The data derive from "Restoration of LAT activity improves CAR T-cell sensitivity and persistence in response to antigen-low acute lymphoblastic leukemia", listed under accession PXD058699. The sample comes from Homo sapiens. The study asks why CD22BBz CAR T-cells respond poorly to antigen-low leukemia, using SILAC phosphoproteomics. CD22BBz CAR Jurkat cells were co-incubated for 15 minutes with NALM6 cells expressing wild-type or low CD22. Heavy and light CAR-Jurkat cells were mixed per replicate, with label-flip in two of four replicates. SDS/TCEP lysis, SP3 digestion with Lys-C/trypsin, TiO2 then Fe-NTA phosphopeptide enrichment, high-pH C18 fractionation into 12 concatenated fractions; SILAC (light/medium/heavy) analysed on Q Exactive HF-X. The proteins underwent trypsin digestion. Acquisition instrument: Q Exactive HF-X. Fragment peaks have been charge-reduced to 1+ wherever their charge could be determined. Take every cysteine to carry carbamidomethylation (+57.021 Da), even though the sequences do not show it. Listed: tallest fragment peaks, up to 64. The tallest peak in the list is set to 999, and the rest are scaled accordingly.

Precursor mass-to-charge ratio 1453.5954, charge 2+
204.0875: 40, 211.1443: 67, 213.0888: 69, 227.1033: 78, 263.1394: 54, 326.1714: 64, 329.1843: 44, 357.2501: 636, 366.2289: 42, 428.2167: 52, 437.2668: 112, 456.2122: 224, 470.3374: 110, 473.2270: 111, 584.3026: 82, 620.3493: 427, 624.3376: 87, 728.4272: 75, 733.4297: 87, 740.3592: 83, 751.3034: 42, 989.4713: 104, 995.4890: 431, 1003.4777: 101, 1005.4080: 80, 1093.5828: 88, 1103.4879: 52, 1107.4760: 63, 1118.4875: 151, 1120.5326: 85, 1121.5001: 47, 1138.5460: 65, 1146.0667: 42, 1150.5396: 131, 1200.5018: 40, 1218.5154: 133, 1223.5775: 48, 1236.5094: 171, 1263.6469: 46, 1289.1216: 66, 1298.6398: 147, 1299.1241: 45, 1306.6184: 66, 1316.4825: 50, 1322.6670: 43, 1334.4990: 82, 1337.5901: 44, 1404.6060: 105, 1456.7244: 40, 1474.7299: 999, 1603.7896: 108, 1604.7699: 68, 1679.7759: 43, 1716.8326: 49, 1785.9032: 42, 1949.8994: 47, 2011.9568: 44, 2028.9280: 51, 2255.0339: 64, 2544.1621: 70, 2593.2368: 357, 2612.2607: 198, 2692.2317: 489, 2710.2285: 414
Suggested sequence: DT(ph)ASVKS(ph)SSS(ph)LEPNLFCDEEIPIK, probability 0.20; DTAS(ph)VKS(ph)SSS(ph)LEPNLFCDEEIPIK, probability 0.15; DT(ph)ASVKS(ph)S(ph)SSLEPNLFCDEEIPIK, probability 0.10; DTAS(ph)VKS(ph)S(ph)SSLEPNLFCDEEIPIK, probability 0.10; anything else, probability 0.45
Observed mass: 2905.176 Da
Peak labels for the leading candidate:
| m/z | ion |
|---|---|
| 1474.73 | y(12) |
| 357.25 | y(3) |
| 456.21 | b(5)-H3PO4 |
| 1150.54 | y(9) |
| 470.34 | y(4) |
| 1603.79 | y(13) |
| 1404.61 | precursor-H3PO4++ |
| 1003.48 | y(8) |
| 584.30 | b(6)-H3PO4 |
| 1334.50 | b(12)-H3PO4 |
| 728.43 | y(6) |
| 2255.03 | y(19)-H3PO4 |
| 1716.83 | y(14) |
| 1263.65 | y(10) |
| 1785.90 | y(15)-H3PO4 |
| 751.30 | b(7)-H3PO4 |
| 1456.72 | y(12)-H2O |